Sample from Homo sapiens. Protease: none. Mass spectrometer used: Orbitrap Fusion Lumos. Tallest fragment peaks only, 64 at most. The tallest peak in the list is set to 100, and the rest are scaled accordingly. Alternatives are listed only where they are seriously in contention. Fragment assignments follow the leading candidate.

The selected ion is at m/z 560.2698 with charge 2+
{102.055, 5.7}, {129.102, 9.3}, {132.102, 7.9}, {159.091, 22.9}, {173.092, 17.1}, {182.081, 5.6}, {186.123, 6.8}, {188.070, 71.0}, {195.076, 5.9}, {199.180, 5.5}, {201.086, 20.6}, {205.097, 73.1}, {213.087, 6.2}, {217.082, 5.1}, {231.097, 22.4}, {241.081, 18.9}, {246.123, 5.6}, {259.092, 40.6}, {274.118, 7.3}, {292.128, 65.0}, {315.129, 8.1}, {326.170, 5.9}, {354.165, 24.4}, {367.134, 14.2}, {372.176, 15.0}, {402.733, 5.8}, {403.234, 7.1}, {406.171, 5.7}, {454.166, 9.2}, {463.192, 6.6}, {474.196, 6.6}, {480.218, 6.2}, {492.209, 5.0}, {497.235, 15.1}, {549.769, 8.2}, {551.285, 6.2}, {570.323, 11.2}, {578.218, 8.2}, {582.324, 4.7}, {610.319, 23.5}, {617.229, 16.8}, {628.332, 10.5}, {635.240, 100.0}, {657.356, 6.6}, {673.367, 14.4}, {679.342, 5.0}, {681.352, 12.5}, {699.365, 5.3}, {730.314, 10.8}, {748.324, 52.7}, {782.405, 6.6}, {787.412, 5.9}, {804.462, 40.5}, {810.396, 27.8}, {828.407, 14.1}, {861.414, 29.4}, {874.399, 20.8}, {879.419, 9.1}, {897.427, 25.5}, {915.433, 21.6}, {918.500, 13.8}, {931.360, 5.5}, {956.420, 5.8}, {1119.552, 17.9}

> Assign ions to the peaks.
m/z 205.10: y1
m/z 292.13: y2
m/z 492.21: y4
m/z 259.09: b2
m/z 628.33: b6
m/z 699.37: b7
m/z 828.41: b8
m/z 915.43: b9
m/z 274.12: y2-H2O
m/z 474.20: y4-H2O
m/z 241.08: b2-H2O
m/z 497.24: b5-H2O
m/z 610.32: b6-H2O
m/z 681.35: b7-H2O
m/z 810.40: b8-H2O
m/z 897.43: b9-H2O
m/z 102.06: a1
m/z 231.10: a2
m/z 159.09: imm W

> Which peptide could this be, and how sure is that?
EEGKALAESW (near certain)
Looks chimeric with: EELLGDGHSY [z=2] - y1 182.08, b3 372.18, y3 406.17, y4 463.19, y5 578.22, y6 635.24, y7 748.32